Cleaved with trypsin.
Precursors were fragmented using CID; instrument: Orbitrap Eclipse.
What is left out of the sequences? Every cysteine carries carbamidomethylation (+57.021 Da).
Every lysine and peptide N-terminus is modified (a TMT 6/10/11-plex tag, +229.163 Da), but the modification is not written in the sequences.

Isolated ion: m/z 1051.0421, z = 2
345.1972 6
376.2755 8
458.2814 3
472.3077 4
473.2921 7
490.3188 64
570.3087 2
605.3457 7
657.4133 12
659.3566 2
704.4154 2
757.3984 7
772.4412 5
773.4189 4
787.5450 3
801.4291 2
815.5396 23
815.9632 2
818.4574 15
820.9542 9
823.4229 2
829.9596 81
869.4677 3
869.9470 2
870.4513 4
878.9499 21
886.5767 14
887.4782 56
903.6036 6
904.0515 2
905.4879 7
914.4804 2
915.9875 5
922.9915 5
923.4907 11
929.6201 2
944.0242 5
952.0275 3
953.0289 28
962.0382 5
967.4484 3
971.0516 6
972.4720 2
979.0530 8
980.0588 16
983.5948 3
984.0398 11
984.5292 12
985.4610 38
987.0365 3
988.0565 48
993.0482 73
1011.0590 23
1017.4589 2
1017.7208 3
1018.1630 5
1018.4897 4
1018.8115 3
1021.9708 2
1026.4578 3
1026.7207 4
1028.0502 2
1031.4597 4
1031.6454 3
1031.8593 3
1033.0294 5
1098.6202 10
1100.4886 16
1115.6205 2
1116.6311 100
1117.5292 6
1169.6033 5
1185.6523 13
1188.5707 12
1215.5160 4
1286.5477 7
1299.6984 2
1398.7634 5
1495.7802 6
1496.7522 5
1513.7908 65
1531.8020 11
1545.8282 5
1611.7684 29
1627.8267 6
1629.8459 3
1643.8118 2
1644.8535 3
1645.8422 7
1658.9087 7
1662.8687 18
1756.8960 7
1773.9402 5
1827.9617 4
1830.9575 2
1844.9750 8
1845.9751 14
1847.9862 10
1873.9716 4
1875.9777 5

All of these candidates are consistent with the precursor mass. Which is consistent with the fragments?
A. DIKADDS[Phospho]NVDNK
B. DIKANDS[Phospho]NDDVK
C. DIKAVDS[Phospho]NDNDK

A, sequence DIKADDS[Phospho]NVDNK.

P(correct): 0.99
Identified fragments: 376.28 = y1+, 490.32 = y2+, 605.35 = y3+, 704.42 = y4+, 818.46 = y5+, 985.46 = y6+, 1100.49 = y7+, 1215.52 = y8+, 1286.55 = y9+, 1643.81 = y10+, 1756.90 = y11+, 878.95 = y11++, 345.20 = b1+, 458.28 = b2+, 815.54 = b3+, 886.58 = b4+, 1116.63 = b6+, 1496.75 = b9+, 1611.77 = b10+, 472.31 = y2-H2O+, 473.29 = y2-NH3+, 801.43 = y5-NH3+, 887.48 = y6-H3PO4+, 967.45 = y6-H2O+, 1117.53 = y8-H3PO4+, 1188.57 = y9-H3PO4+, 1545.83 = y10-H3PO4+, 773.42 = y10-H3PO4++, 1658.91 = y11-H3PO4+, 829.96 = y11-H3PO4++, 869.95 = y11-H2O++, 983.59 = b5-H2O+, 1098.62 = b6-H2O+, 1185.65 = b7-H3PO4+, 1299.70 = b8-H3PO4+, 1398.76 = b9-H3PO4+, 1513.79 = b10-H3PO4+, 757.40 = b10-H3PO4++, 1627.83 = b11-H3PO4+, 787.55 = a3+, 657.41 = internal IKAD, 659.36 = internal KADD, 870.45 = y11-H2O++ isotope